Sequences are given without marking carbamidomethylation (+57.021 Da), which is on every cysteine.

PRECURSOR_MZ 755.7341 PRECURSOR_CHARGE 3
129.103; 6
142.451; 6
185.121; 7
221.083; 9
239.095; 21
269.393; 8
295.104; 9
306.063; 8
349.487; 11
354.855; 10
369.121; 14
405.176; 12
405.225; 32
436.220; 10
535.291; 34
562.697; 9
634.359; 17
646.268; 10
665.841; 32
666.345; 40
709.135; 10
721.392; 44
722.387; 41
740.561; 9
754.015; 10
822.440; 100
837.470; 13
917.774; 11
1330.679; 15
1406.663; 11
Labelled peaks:
436.220: y4
535.291: y5 +V
634.359: y6 +V
721.392: y7 +S
822.440: y8 +T
1330.679: b11
665.841: b11 2+
722.387: b12 2+ +I
129.103: y1-H2O
666.345: b11 2+ isotope
ID: IKVENQLDFQDITSVVAM(+15.99)AK
Probability: 90%
Modifications: oxidation on M18
Molecular formula: C99H165N25O33S
Theoretical neutral mass: 2264.1722 Da
Mass error: +3.6 ppm
Share of listed intensity explained: 60%
Bond coverage: 6 of 19
Protein match: Synapsin-3 (SYN3, O14994)
Residues whose order the peaks leave open: I1-D11, A17-K20

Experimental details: organism=Homo sapiens. Proteins were cut into peptides with trypsin. Fragmentation was done with HCD.